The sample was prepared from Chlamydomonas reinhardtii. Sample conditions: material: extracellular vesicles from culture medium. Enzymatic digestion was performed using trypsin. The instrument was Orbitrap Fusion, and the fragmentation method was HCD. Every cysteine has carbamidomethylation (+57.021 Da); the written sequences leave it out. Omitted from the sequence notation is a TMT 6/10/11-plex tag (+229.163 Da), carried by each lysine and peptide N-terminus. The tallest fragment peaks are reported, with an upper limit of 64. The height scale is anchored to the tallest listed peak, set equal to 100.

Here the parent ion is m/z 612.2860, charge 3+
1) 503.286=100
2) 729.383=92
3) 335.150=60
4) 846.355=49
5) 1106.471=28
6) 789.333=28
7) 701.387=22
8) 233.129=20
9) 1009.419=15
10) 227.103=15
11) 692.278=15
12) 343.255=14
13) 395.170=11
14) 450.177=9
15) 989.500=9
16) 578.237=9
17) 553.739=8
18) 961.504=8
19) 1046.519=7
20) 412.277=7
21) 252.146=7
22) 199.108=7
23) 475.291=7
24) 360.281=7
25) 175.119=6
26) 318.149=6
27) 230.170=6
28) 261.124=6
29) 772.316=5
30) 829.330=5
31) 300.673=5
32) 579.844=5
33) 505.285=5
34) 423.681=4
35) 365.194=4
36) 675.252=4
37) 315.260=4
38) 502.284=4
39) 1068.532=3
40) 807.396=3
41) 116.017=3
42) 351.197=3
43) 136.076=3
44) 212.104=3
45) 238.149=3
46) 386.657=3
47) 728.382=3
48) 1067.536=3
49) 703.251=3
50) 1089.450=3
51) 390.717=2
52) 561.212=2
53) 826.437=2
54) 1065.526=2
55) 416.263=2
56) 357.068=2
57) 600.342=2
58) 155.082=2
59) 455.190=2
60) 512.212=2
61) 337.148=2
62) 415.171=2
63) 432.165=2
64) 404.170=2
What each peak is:
y1+ +R: 175.119
y2+ +C: 335.150
y3+ +N(+0.98): 450.177
y4+ +Q: 578.237
y5+ +N: 692.278
y6+ +P: 789.333
y6++: 395.170
y7+ +G: 846.355
y7++: 423.681
y8+ +Y: 1009.419
y9+ +P: 1106.471
y9++: 553.739
b1+ +L: 343.255
b2+ +C: 503.286
b3+ +P: 600.342
b4+ +E: 729.383
b5+ +P: 826.437
b6+ +Y: 989.500
b7+ +G: 1046.519
y3-H2O+: 432.165
y4-NH3+: 561.212
y5-NH3+: 675.252
y6-NH3++: 386.657
y7-NH3+: 829.330
y7-NH3++: 415.171
y9-NH3+: 1089.450
a1+: 315.260
a2+: 475.291
a4+: 701.387
a6+: 961.504
internal-GP: 155.082
internal-PE-CO: 199.108
internal-PN: 212.104
internal-PE: 227.103
internal-PY-CO: 233.129
internal-PY: 261.124
internal-PNQN(+0.98): 455.190
immonium Y: 136.076
tag ion: 230.170
Match: LCPEPYGPNQN(+0.98)CR, 99%
Monoisotopic mass: 1833.8341 Da
Precursor mass error: +1.1 ppm
Protein: Uncharacterized protein (CHLRE_07g321400v5, A0A2K3DJ22)
Residues: 324-336
Protein's organism: Chlamydomonas reinhardtii
Observed mass: 1833.836 Da
Residues the ladder does not order: none